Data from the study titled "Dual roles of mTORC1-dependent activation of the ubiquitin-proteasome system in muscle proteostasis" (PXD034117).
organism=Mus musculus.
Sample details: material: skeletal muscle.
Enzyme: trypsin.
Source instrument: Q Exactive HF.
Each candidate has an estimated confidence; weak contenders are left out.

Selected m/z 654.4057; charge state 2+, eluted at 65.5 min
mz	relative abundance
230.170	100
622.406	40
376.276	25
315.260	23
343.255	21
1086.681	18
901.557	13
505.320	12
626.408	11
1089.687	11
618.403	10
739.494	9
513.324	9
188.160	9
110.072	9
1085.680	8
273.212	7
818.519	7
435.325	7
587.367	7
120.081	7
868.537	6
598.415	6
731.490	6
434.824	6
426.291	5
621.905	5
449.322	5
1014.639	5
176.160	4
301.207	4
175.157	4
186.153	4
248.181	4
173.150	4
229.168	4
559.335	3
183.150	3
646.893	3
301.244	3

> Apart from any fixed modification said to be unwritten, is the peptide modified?
Yes. Present: a TMT 6/10/11-plex tag on the N-terminus, oxidation on M2 and a TMT 6/10/11-plex tag on K7.

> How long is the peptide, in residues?
7 amino acid residues.

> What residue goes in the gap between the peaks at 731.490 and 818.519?
Spacing 87.029 -> serine (S), residue mass 87.032.

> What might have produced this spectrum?
* [+229.1629]-LM[+15.9949]SLLEK[+229.1629], probability 99%

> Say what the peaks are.
230.170 = cleaved tag, 315.260 = a1, 343.255 = b1, 376.276 = y1, 426.291 = b2-CH4SO, 505.320 = y2, 513.324 = b3-CH4SO, 618.403 = y3, 622.406 = precursor-CH4SO²⁺, 626.408 = b4-CH4SO, 731.490 = y4, 739.494 = b5-CH4SO, 818.519 = y5, 868.537 = b6-CH4SO, 901.557 = y6-CH4SO

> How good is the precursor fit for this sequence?
Error +2.5 ppm vs. calculated m/z 654.4041.